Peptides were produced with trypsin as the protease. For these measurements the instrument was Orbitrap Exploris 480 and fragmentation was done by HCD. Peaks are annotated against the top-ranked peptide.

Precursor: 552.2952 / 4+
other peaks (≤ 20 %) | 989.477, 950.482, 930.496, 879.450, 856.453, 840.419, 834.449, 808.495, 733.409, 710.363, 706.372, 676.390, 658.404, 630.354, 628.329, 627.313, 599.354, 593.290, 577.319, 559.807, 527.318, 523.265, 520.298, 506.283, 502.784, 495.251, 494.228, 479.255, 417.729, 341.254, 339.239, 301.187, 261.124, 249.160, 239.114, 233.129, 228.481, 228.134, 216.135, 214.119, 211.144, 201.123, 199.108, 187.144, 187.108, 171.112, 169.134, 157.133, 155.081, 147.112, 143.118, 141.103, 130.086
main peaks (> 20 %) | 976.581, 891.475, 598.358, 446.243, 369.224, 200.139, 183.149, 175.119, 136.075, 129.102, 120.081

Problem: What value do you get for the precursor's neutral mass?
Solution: 2205.152 Da [(m/z − 1.00728) × 4].

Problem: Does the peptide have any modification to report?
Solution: None to report.

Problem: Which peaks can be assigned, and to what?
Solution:
  175.119 y1
  369.224 y3
  506.283 y4
  577.319 y5
  676.390 y6
  733.409 y7
  834.449 y8
  417.729 y8^2+
  891.475 y9
  446.243 y9^2+
  502.784 y10^2+
  559.807 y11^2+
  710.363 y14^2+
  840.419 y16^2+
  199.108 b2
  527.318 b5
  495.251 b9^2+
  856.453 b8-18
  593.290 b11-17^2+
  171.112 a2
  183.149 internal IP-28
  200.139 internal NI-28
  211.144 internal IP
  214.119 internal VN
  216.135 internal SK
  228.134 internal NI
  233.129 internal PY-28
  261.124 internal PY
  339.239 internal KIP
  136.075 Y immonium

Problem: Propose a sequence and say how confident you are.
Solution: TPSKIPYSDVNIGTGVAHPPR
Certainty: 99%
Another precursor seems to contribute: KLVPIKPAPLPLSPGK (3+, m/z 552.36): y1 147.112, y3 301.187, b3 341.254, y6 598.358, y8 808.495, y10 976.581